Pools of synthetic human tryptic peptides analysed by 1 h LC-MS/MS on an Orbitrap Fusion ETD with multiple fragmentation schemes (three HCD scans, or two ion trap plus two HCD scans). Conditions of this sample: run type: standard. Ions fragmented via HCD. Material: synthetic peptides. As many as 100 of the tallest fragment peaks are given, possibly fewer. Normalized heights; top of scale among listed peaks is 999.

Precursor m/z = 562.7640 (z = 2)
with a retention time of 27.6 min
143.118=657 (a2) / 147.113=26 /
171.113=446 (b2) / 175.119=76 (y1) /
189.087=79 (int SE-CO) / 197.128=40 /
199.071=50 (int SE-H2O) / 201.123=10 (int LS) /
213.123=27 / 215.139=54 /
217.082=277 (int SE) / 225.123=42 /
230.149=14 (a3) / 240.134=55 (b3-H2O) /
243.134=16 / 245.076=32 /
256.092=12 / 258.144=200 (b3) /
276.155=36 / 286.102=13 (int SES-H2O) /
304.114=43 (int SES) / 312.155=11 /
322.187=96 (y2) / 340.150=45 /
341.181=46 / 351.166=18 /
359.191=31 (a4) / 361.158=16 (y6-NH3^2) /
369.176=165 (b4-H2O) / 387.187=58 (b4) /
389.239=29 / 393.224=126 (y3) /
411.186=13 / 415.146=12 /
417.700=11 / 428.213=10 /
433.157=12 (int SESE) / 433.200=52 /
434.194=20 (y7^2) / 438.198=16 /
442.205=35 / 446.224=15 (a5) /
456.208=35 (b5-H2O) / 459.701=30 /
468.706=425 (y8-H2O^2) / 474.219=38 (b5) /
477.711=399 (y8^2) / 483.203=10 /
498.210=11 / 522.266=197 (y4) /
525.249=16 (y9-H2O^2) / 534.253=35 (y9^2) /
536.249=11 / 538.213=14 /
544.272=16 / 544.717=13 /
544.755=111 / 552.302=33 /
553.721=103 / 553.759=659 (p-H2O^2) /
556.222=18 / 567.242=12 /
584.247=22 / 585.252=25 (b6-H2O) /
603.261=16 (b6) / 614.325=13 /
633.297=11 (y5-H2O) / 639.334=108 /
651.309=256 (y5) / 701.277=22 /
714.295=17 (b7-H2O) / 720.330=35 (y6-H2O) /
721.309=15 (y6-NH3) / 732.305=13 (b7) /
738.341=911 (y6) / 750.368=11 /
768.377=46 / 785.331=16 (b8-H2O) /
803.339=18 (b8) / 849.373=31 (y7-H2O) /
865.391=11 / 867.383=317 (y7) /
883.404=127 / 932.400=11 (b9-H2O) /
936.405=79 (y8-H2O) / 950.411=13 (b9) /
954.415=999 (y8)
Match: GLSESEEAFR
Chance of being right: 99%
Next best: none in contention
Chemical formula: C47H73N13O19; Monoisotopic mass: 1123.5146 Da; Precursor error: -1.0 ppm; Intensity explained: 84%; Bond coverage: 9 of 9; Stretches of unproven order: none